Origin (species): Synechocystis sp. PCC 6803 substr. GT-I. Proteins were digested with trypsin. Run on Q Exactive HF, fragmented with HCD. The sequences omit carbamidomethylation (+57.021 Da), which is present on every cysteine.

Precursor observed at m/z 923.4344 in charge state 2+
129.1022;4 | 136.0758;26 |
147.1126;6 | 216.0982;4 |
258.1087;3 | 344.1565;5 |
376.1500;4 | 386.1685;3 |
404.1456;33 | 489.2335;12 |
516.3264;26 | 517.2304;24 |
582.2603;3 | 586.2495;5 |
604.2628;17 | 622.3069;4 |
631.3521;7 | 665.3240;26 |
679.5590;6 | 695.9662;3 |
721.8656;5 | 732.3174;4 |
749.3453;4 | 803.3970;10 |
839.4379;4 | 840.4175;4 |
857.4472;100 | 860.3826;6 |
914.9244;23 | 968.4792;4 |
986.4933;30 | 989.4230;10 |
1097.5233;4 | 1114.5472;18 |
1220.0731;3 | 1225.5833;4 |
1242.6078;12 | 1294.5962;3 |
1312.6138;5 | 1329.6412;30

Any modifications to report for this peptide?
Yes, the peptide has cyclisation to pyroglutamate on the N-terminus.

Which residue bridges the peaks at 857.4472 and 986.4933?
A gap of 129.0461 fits glutamate (E), residue mass 129.0426.

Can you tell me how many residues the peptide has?
A total of 15 residues.

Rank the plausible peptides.
(pyro)-QEYLSQQEPEDNRVK
Confidence: confident
Other candidates: none in contention

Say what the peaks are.
129.10  y1-H2O
136.08  immonium Y
147.11  y1
216.10  internal SQ
258.11  internal QE
344.16  internal SQQ
376.15  a3
386.17  internal QQE
404.15  b3
489.23  a4
516.33  y4
517.23  b4
586.25  b5-H2O
604.26  b5
631.35  y5
665.32  y11++
721.87  y12++
732.32  b6
803.40  y13++
839.44  y7-H2O
840.42  y7-NH3
857.45  y7
860.38  b7
914.92  parent-NH3++
968.48  y8-H2O
986.49  y8
989.42  b8
1097.52  y9-NH3
1114.55  y9
1225.58  y10-NH3
1242.61  y10
1312.61  y11-NH3
1329.64  y11

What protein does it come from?
Slr1512 protein (slr1512, P73953), residues 196 to 210.

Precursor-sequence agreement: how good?
A theoretical m/z of 923.4343 puts the error at +0.1 ppm.

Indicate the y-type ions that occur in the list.
y1, y4, y5, y7, y8, y9, y10, y11, y12 and y13.

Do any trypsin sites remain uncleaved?
1, namely after R13.